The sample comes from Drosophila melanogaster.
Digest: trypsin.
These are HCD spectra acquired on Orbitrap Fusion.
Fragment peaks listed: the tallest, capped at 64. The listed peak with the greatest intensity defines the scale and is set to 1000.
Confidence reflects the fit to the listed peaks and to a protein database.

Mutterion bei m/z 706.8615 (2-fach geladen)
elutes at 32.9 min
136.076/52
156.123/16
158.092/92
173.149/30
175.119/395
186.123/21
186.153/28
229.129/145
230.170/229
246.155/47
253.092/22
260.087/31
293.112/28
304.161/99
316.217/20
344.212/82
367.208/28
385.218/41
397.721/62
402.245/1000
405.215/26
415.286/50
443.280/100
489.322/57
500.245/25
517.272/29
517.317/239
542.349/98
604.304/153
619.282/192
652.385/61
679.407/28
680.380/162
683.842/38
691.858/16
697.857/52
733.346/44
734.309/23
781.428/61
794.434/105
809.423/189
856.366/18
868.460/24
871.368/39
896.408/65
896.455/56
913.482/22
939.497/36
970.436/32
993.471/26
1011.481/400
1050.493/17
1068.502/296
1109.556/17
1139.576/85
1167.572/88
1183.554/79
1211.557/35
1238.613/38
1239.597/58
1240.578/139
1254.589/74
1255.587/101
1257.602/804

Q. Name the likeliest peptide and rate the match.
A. (tmt)-NVVHDWEER, 99%

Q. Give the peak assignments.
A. 158.092 [y1-NH3]; 175.119 [y1]; 230.170 [cleaved tag]; 304.161 [y2]; 316.217 [a1]; 344.212 [b1]; 397.721 [b5²⁺]; 415.286 [a2]; 443.280 [b2]; 542.349 [b3]; 619.282 [y4]; 679.407 [b4]; 697.857 [parent-H2O²⁺]; 734.309 [y5]; 794.434 [b5]; 871.368 [y6]; 970.436 [y7]; 1109.556 [b7]

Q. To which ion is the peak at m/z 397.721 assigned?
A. m/z 397.721 = b5²⁺; the first 5 residues (NVVHD), charge 2+.

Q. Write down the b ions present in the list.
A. b1, b2, b3, b4, b5 and b7.

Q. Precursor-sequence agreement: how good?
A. The expected m/z is 706.8596, making the error +2.6 ppm.